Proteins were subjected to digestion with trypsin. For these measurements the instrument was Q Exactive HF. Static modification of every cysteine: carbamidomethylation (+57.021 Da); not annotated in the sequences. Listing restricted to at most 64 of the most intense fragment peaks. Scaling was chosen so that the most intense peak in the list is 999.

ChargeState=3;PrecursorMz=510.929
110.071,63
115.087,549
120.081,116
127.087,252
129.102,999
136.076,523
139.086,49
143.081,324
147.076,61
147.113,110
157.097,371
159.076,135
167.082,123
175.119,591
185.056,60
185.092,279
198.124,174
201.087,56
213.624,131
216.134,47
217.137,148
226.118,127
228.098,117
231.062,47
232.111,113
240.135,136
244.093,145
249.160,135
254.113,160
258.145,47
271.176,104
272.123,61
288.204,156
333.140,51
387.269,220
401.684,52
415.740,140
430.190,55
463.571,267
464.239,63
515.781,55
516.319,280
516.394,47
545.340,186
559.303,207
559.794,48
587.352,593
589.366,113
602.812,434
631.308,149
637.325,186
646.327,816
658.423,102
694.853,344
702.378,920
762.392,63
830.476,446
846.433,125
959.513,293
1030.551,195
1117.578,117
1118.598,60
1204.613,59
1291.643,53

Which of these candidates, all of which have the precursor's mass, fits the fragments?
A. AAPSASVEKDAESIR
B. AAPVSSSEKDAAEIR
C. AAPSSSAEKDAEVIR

The answer is AAPSSSAEKDAEVIR, option C.

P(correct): 0.99
What each peak is: 115.087 -> a2; 143.081 -> b2; 157.097 -> internal PS-CO; 159.076 -> internal SA; 167.082 -> internal PS-H2O; 175.119 -> y1; 185.092 -> internal PS; 201.087 -> internal AE; 240.135 -> b3; 254.113 -> internal PSS-H2O; 258.145 -> internal EK; 271.176 -> y2-NH3; 272.123 -> internal PSS; 288.204 -> y2; 333.140 -> internal SSSA; 387.269 -> y3; 415.740 -> y7^2; 430.190 -> internal PSSSA; 463.571 -> y13^3; 515.781 -> y9^2; 516.319 -> y4; 559.303 -> y10^2; 587.352 -> y5; 602.812 -> y11^2; 637.325 -> y12-H2O^2; 646.327 -> y12^2; 694.853 -> y13^2; 702.378 -> y6; 830.476 -> y7; 959.513 -> y8; 1030.551 -> y9; 1117.578 -> y10; 1204.613 -> y11; 1291.643 -> y12